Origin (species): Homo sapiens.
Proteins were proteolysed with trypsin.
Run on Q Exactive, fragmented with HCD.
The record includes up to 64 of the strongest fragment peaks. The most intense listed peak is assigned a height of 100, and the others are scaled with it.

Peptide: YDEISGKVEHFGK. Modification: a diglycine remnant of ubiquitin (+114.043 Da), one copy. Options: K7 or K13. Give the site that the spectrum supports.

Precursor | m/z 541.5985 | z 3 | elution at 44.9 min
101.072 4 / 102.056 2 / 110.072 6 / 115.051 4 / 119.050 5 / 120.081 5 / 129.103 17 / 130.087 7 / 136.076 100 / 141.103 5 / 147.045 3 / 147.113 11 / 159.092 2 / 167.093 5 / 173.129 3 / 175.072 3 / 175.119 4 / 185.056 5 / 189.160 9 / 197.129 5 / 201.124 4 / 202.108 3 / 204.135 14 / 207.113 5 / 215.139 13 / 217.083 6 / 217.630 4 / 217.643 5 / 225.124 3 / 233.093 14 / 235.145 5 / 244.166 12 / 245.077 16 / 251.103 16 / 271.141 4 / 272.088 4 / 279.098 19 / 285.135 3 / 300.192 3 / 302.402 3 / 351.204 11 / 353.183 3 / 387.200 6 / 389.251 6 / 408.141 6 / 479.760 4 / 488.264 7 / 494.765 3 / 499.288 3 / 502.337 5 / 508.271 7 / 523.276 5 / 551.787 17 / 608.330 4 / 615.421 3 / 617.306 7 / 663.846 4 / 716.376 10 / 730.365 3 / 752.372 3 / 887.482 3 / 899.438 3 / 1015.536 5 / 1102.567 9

ion(s): y1 at 147.113, y2 at 204.135 and y3 at 351.204 | fits: K7 | does not fit: K13. Modified at K7: YDEISGK[GG]VEHFGK.

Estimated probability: 0.99
Identified fragments:
102.056  Imm-E
110.072  Imm-H
120.081  Imm-F
129.103  y1-H2O
130.087  y1-NH3
136.076  Imm-Y
147.113  y1
173.129  int. IS-CO
201.124  int. IS
204.135  y2
217.083  int. DE-CO
245.077  int. DE
251.103  a2
279.098  b2
285.135  int. HF
351.204  y3
387.200  int. SGK[GG]
408.141  b3
479.760  y7++
488.264  y4
508.271  y8++
551.787  y9++
608.330  y10++
617.306  y5
663.846  y11-H2O++
716.376  y6
730.365  y12++
1015.536  y8
1102.567  y9